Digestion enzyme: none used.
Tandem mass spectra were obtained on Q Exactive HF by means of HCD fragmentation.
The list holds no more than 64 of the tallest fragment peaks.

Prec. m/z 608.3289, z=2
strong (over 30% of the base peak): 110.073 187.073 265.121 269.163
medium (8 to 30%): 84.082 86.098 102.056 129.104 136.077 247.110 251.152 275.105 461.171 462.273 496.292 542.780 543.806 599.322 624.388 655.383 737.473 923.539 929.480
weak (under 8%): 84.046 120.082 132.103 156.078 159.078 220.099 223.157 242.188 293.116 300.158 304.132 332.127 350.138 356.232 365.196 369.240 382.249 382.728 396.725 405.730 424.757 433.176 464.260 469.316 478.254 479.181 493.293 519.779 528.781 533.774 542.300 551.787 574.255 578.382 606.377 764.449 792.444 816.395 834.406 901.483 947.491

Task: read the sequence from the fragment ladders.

The precursor sits at m/z 608.3289 with charge 2+, so the neutral mass is 1214.643 Da.

We read the y series from the C-terminus, starting from water plus a proton (19.018):
y1 132.103: +113.085 = L/I
y2 269.163: +137.060 = H
y3 382.249: +113.086 = L/I
y4 496.292: +114.043 = N
y5 624.388: +128.096 = K
y6 737.473: +113.085 = L/I
y ion 923.539: +186.066 = a gap consistent with W, or A + D, or E + G
Delta mass, final y ion to intact peptide (MH+): 292.11 = a gap consistent with E + Y

b series, read from the N-terminus, starting from a proton (1.007):
b2 293.116: +292.109 = a gap consistent with E + Y
b3 350.138: +57.022 = G
b4 479.181: +129.043 = E
b ion 834.406: +355.225 = a gap (residues unknown)
b ion 947.491: +113.085 = L/I
The last b ion falls 250.15 short of MH+ minus water, which corresponds to a gap consistent with H + L/I

Reading, N- to C-terminus: {292.109}GELKNLHL (unresolved stretches are given as masses). Leu and Ile weigh the same, so both are written L.

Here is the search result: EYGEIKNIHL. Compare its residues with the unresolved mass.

292.109 = EY (calculated 292.106)
Its calculated mass is 1214.630 Da, and the precursor gives 1214.643.

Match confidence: very strong, 99%
Assigned peaks: 110.073 is immonium H; 265.121 is a2; 269.163 is y2; 187.073 is int. GE; 86.098 is immonium L/I; 599.322 is prec-H2O^2+; 136.077 is immonium Y; 275.105 is b2-H2O; 624.388 is y5; 102.056 is a1; 923.539 is y8; 462.273 is y8^2+; 461.171 is b4-H2O; 737.473 is y6; 929.480 is b8-H2O; 84.082 is immonium K-NH3; 542.780 is b9^2+; 543.806 is y9^2+; 251.152 is y2-H2O; 496.292 is y4; 293.116 is b2; 816.395 is b7-H2O; 947.491 is b8; 350.138 is b3; 493.293 is int. KNIH; 356.232 is int. IKN; 84.046 is immonium E-H2O; 533.774 is b9-H2O^2+; 479.181 is b4; 369.240 is y6^2+; 574.255 is b5-H2O; 382.249 is y3; 242.188 is int. IK; 332.127 is b3-H2O; 365.196 is int. NIH; 300.158 is int. GEI; 132.103 is y1; 424.757 is y7-H2O^2+; 159.078 is int. GE-CO; 834.406 is b7; 469.316 is int. IKNI